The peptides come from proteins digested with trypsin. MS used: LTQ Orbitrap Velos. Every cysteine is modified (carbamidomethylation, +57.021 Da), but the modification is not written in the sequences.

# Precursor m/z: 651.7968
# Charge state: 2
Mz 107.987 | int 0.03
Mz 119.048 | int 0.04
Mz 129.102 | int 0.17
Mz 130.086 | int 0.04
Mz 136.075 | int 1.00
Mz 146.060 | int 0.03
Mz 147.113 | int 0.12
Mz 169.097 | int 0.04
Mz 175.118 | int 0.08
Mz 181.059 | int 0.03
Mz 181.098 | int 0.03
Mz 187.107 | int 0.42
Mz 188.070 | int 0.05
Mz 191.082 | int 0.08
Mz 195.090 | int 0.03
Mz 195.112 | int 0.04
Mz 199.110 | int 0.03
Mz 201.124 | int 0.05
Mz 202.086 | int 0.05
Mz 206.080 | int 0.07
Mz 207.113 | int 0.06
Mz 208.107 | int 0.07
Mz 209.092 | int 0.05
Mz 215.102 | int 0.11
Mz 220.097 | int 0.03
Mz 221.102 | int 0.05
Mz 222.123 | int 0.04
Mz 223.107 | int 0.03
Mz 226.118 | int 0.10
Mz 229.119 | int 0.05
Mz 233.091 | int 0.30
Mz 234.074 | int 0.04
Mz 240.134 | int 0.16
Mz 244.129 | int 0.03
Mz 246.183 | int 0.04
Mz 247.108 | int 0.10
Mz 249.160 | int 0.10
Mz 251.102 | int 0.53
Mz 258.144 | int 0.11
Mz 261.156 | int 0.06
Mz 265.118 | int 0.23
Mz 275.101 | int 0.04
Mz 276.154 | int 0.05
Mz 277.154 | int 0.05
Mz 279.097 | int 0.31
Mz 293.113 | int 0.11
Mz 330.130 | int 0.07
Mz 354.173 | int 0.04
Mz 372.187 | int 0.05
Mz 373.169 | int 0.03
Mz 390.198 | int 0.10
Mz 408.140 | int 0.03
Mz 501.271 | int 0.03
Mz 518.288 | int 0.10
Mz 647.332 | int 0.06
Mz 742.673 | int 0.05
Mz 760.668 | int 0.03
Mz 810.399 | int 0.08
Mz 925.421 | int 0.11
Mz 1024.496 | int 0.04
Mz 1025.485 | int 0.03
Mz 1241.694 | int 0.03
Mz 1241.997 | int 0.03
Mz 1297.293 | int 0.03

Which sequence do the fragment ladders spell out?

A neutral mass of 1301.579 Da follows from the precursor at m/z 651.7968 with charge 2+.

With water plus a proton (19.018) as the starting point, the y ladder from the C-terminus reads:
y1 147.113: +128.095 = K
y2 276.154: +129.041 = E
y3 390.198: +114.044 = N
y4 518.288: +128.090 = K
y5 647.332: +129.044 = E
y6 810.399: +163.067 = Y
y7 925.421: +115.022 = D
y8 1024.496: +99.075 = V
Going from the last y ion to the whole peptide (MH+): 278.09 = possibly D + Y, or F + M, or M + M(+15.99) (order not shown)

So far the sequence reads (278.09 Da)VDYEKNEK, with masses in place of the unread parts.

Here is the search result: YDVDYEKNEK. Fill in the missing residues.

278.09 Da is YD, whose residues add up to 278.090.
The whole peptide comes to 1301.578 Da, against 1301.579 measured.

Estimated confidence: 99%
Peak identities: [(147.113, "y1+"), (276.154, "y2+"), (390.198, "y3+"), (518.288, "y4+"), (647.332, "y5+"), (810.399, "y6+"), (925.421, "y7+"), (1024.496, "y8+"), (279.097, "b2+"), (129.102, "y1-H2O+"), (130.086, "y1-NH3+"), (258.144, "y2-H2O+"), (372.187, "y3-H2O+"), (373.169, "y3-NH3+"), (501.271, "y4-NH3+"), (251.102, "a2+"), (187.107, "int DV-CO"), (215.102, "int DV"), (265.118, "int YE-CO"), (275.101, "int YE-H2O"), (293.113, "int YE"), (330.130, "int DVD"), (408.140, "int DYE"), (136.075, "Imm-Y")]